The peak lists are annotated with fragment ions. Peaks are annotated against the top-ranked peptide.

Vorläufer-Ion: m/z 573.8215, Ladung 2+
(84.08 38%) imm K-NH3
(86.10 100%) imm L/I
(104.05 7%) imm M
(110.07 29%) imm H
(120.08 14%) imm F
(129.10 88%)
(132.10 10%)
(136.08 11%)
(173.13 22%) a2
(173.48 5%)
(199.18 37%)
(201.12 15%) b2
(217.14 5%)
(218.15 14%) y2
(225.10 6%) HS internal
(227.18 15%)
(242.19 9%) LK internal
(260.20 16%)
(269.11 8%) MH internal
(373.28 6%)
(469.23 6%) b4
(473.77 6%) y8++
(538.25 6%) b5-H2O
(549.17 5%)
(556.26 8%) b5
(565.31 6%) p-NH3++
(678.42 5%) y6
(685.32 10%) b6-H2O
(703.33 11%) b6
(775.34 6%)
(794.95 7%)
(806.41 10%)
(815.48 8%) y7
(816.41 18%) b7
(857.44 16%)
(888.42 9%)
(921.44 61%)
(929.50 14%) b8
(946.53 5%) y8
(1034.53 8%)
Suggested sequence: SLMHSFILKA (99%)
Formula: C53H87N13O13S
Calculated mass: 1145.6267 Da
Precursor mass error: +1.5 ppm
Cleavages seen: 7 of 9
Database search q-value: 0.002
Taxon: Homo sapiens
Order not fixed by the main ion series: S1-L2, K9-A10
Likely interfering peptide: LLDGNM(ox)DIKL (2+, m/z 574.31): 132.10 [y1], 227.18 [b2], 260.20 [y2], 373.28 [y3], 775.34 [b7], 806.41 [y7], 888.42 [b8], 921.44 [y8], 1034.53 [y9]

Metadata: The origin of the sample is Homo sapiens. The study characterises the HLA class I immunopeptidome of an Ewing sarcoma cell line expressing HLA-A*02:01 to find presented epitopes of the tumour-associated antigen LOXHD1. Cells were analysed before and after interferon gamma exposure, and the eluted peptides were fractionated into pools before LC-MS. Sample details: run type: fraction series; strain: SK-N-MC expressing HLA-A*02:01; material: cells; health: Ewing sarcoma; treatment: interferon gamma; dose: 100 IU/mL; time: 24 h; extract: HLA class I peptides (bb7.2 immunoprecipitation); fraction: 6. Was there a digestion step? No, the peptides were measured without protease treatment. Instrument: Orbitrap Fusion; fragmentation: HCD.